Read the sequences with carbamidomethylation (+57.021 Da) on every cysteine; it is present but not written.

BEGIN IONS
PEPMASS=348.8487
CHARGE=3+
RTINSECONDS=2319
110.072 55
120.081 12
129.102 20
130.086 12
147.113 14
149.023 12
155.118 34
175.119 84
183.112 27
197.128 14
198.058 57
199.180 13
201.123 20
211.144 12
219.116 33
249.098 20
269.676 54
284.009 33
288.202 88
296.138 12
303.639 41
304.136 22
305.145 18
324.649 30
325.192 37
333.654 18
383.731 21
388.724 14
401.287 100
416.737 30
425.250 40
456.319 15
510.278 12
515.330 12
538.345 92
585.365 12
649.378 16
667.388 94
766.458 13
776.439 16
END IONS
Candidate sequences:
* M(+15.99)MVEHLLR (fair, 80%)
* MM(+15.99)VEHLLR (speculative, 20%)
These differ only in where the modification sits.
Protein: E3 ubiquitin-protein transferase MAEA (MAEA, Q7L5Y9); Protein positions: 128-135
Peak assignments (best match):
* 110.072 = immonium H
* 175.119 = y1
* 269.676 = y4^2
* 288.202 = y2
* 325.192 = y5-H2O^2
* 383.731 = y6^2
* 401.287 = y3
* 538.345 = y4
* 649.378 = y5-H2O
* 667.388 = y5
* 766.458 = y6

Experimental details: Organism of origin: Homo sapiens. Digestion was done with trypsin. Precursors were fragmented using HCD.